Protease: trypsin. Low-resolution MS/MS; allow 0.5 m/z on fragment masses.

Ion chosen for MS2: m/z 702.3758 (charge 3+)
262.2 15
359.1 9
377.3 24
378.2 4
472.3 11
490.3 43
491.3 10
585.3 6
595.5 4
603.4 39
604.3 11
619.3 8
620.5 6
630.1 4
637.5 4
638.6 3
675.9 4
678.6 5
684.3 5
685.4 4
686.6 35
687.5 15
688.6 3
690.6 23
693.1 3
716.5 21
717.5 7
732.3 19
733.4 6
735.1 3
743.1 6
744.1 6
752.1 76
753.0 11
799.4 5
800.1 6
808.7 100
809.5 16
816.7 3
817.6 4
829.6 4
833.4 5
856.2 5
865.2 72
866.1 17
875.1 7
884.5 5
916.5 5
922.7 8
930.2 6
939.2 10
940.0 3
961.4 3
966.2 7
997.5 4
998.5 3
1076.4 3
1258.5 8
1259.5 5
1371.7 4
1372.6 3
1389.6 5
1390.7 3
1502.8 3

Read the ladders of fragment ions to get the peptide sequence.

Neutral mass 2104.106 Da (precursor m/z 702.3758, 3+).

y ions, from the C-terminus, starting at water plus a proton (19.018):
y2 262.2: +243.2 = a gap (could be D + K/Q, or E + N, or G + W, or R + S, in either order)
y3 377.3: +115.1 = D
y4 490.3: +113.0 = L/I
y5 603.4: +113.1 = L/I
y6 716.5: +113.1 = L/I
y7 829.6: +113.1 = L/I
y8 916.5: +86.9 = S
Last y -> MH+ (whole peptide): 1188.6 = a gap of unknown composition

Start at 1.007 (a proton) and follow the b series from the N-terminus:
b? 619.3: +618.3 = a gap of unknown composition
b? 732.3: +113.0 = L/I
b? 833.4: +101.1 = T
b? 961.4: +128.0 = K/Q
b? 1076.4: +115.0 = D
b? 1389.6: +313.2 = a gap of unknown composition
b? 1502.8: +113.2 = L/I

Across the two ladders, b 1076.4 to the complement of y 916.5: 113.2 = L/I

Combined: [618.3 Da]LT(K/Q)DLSLLLLD[243.2 Da]. These steps give only the mass of each gap. Read L as L or I.

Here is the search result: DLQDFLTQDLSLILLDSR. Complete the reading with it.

- DLQDF: calculated 618.265, observed 618.3
- SR: calculated 243.133, observed 243.2
Whole peptide: calculated 2104.105 Da, measured 2104.106.

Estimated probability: 99%
Peaks accounted for:
808.7	b14(2+)
752.1	b13(2+)
865.2	b15(2+)
490.3	y4
603.4	y5
686.6	b12-H2O(2+)
377.3	y3
716.5	y6
732.3	b6
262.2	y2
604.3	y5 isotope
472.3	b4 or y4-H2O
491.3	y4 isotope
939.2	y16(2+)
359.1	y3-H2O or y6(2+)
1258.5	b11-H2O
922.7	b16(2+)
619.3	b5
966.2	b17(2+)
875.1	y15(2+)
717.5	y6 isotope
733.4	b6 isotope
585.3	y5-H2O
916.5	y8
1259.5	b11-H2O isotope
833.4	b7
1389.6	b12
817.6	y14(2+)
829.6	y7
595.5	b10(2+)
378.2	y3 isotope
1371.7	b12-H2O
1390.7	b12 isotope
1076.4	b9
961.4	b8
1502.8	b13